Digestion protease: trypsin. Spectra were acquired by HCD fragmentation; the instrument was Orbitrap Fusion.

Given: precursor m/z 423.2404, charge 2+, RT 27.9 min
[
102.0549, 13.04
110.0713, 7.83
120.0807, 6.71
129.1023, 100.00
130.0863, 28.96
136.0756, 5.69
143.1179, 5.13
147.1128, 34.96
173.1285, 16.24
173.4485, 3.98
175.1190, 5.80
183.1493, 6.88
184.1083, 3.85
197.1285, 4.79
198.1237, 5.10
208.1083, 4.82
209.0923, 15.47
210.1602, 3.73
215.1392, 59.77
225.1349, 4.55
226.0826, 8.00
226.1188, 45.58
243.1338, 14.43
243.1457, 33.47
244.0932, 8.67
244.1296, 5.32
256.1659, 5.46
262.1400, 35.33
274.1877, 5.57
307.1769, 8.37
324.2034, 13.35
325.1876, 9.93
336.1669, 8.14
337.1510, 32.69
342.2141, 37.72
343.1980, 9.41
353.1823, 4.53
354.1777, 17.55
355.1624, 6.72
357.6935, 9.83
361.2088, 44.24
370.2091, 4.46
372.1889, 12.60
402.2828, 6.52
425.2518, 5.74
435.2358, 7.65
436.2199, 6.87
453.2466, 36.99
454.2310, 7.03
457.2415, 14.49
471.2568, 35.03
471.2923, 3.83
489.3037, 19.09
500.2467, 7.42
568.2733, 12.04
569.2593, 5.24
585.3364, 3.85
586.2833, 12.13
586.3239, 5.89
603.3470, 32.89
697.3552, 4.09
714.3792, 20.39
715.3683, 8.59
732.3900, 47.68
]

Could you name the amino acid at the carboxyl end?
K = lysine.

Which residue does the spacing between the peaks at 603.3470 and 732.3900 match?
A gap of 129.0430 fits glutamate (E), residue mass 129.0426.

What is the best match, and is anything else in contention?
IENKVDK
Assignment confidence: 0.99

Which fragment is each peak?
102.0549: immonium E, 129.1023: y1-H2O, 130.0863: y1-NH3, 147.1128: y1, 215.1392: a2, 243.1338: b2, 244.1296: y2-H2O, 262.1400: y2, 342.2141: internal NKV, 343.1980: y3-H2O, 354.1777: internal ENK-H2O, 357.6935: y6-H2O 2+, 361.2088: y3, 372.1889: internal ENK, 457.2415: internal NKVD, 471.2568: internal ENKV, 471.2923: y4-H2O, 489.3037: y4, 585.3364: y5-H2O, 586.3239: y5-NH3, 603.3470: y5, 714.3792: y6-H2O, 715.3683: y6-NH3, 732.3900: y6

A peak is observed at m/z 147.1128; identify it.
Peak m/z 147.1128 -> y1: the last residue (K), charge 1+.

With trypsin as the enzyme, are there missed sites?
Total missed: 1 (after K4).

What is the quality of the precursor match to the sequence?
The error is +1.0 ppm relative to the theoretical m/z of 423.2400.

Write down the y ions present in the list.
y1, y2, y3, y4, y5 and y6.